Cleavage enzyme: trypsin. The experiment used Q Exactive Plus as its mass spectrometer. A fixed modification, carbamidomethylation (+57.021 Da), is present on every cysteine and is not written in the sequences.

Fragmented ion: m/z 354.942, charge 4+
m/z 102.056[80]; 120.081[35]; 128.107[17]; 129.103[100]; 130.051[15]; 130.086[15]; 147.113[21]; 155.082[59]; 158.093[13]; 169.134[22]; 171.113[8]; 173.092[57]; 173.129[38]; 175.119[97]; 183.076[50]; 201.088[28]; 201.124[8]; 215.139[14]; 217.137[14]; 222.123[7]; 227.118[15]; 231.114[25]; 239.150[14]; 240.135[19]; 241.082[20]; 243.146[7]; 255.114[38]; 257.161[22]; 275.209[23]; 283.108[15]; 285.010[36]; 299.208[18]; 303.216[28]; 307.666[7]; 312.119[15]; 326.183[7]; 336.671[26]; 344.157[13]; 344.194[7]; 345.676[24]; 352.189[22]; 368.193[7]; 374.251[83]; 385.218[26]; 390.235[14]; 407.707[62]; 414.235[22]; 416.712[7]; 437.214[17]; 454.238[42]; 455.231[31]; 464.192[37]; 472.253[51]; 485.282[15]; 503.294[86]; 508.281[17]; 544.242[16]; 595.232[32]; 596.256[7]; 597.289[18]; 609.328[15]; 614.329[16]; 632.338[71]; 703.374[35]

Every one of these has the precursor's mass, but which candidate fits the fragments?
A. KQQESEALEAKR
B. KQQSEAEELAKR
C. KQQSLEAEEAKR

Option C.

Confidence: 99%
Peak annotations: y1 at 175.119; y4 at 503.294; y3 at 374.251; immonium E at 102.056; y5 at 632.338; y7-18^2 at 407.707; int. EA-28 at 173.092; b4 at 472.253; int. EA-18 at 183.076; b4-18 at 454.238; int. SL-28 at 173.129; y6 at 703.374; y2 at 303.216; int. EA at 201.088; b3 at 385.218; b2 at 257.161; y6^2 at 352.189; b2-17 at 240.135; y5-18 at 614.329; y4-18 at 485.282; b2-18 at 239.150; y1-17 at 158.093; int. QQS at 344.157; int. SL at 201.124; y4-18^2 at 243.146; y5-18^2 at 307.666; b3-17 at 368.193; y7^2 at 416.712